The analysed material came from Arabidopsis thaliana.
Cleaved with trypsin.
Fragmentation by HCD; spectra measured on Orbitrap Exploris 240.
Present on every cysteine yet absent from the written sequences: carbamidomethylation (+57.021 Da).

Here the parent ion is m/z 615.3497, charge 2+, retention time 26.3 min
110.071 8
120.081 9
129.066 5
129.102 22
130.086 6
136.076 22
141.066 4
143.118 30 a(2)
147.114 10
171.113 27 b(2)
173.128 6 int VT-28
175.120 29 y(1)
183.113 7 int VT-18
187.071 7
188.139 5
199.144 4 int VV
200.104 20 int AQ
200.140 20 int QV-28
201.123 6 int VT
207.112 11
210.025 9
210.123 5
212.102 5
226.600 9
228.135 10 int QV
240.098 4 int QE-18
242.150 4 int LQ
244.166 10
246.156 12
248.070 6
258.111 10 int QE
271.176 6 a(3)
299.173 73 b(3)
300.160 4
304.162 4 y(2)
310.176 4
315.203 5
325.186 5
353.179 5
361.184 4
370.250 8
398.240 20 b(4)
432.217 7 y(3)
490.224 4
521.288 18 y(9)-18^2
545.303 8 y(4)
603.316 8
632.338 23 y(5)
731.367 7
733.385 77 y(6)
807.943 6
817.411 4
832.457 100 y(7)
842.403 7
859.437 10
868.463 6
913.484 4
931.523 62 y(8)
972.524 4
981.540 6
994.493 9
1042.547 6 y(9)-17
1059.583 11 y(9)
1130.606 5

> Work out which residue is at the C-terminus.
Arginine, i.e. R.

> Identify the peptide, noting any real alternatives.
1) VAQVVTSLQER (prob. 0.99)

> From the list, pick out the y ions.
y1, y2, y3, y4, y5, y6, y7, y8 and y9.